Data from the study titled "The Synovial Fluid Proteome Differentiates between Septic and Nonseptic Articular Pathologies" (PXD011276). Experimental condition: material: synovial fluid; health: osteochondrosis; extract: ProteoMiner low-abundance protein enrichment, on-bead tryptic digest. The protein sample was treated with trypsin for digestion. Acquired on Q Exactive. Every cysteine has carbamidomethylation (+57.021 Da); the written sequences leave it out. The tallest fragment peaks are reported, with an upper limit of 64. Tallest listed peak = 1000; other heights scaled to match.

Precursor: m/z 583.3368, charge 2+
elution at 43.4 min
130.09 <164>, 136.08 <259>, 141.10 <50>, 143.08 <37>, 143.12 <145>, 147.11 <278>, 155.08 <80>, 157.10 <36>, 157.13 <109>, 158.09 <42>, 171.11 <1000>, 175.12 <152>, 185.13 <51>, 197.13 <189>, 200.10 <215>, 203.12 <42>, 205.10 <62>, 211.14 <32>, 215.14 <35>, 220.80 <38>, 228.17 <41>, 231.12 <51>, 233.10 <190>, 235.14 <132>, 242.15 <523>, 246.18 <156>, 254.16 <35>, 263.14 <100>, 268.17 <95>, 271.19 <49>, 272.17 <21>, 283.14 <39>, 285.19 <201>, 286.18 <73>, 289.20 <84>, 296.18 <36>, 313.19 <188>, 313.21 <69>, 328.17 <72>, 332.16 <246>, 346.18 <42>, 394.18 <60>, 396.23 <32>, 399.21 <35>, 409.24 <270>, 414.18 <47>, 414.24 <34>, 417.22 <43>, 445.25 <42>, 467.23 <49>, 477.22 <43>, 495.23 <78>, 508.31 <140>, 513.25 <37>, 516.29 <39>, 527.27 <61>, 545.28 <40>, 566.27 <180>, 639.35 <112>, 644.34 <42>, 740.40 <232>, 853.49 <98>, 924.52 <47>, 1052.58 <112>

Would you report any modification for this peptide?
Modifications to report: none.

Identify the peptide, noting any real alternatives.
IGAAITMVYVK (prob. 0.99)

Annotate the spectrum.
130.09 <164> y1-NH3, 136.08 <259> Y immonium, 141.10 <50> unknown, 143.08 <37> internal AA, 143.12 <145> a2, 147.11 <278> y1, 155.08 <80> unknown, 157.10 <36> unknown, 157.13 <109> internal AI-CO, 158.09 <42> unknown, 171.11 <1000> b2, 175.12 <152> unknown, 185.13 <51> internal AI, 197.13 <189> internal IT-H2O, 200.10 <215> internal GAA, 203.12 <42> internal MV-CO, 205.10 <62> internal TM-CO, 211.14 <32> unknown, 215.14 <35> internal IT, 220.80 <38> unknown, 228.17 <41> y2-H2O, 231.12 <51> internal MV, 233.10 <190> internal TM, 235.14 <132> internal VY-CO, 242.15 <523> b3, 246.18 <156> y2, 254.16 <35> unknown, 263.14 <100> internal VY, 268.17 <95> internal AIT-H2O, 271.19 <49> unknown, 272.17 <21> unknown, 283.14 <39> unknown, 285.19 <201> a4, 286.18 <73> internal AIT, 289.20 <84> unknown, 296.18 <36> unknown, 313.19 <188> b4, 313.21 <69> unknown, 328.17 <72> internal ITM-H2O, 332.16 <246> internal TMV, 346.18 <42> internal ITM, 394.18 <60> internal MVY, 396.23 <32> unknown, 399.21 <35> unknown, 409.24 <270> y3, 414.18 <47> unknown, 414.24 <34> unknown, 417.22 <43> internal AITM, 445.25 <42> internal ITMV, 467.23 <49> unknown, 477.22 <43> unknown, 495.23 <78> internal TMVY, 508.31 <140> y4, 513.25 <37> unknown, 516.29 <39> unknown, 527.27 <61> unknown, 545.28 <40> unknown, 566.27 <180> unknown, 639.35 <112> y5, 644.34 <42> unknown, 740.40 <232> y6, 853.49 <98> y7, 924.52 <47> y8, 1052.58 <112> y10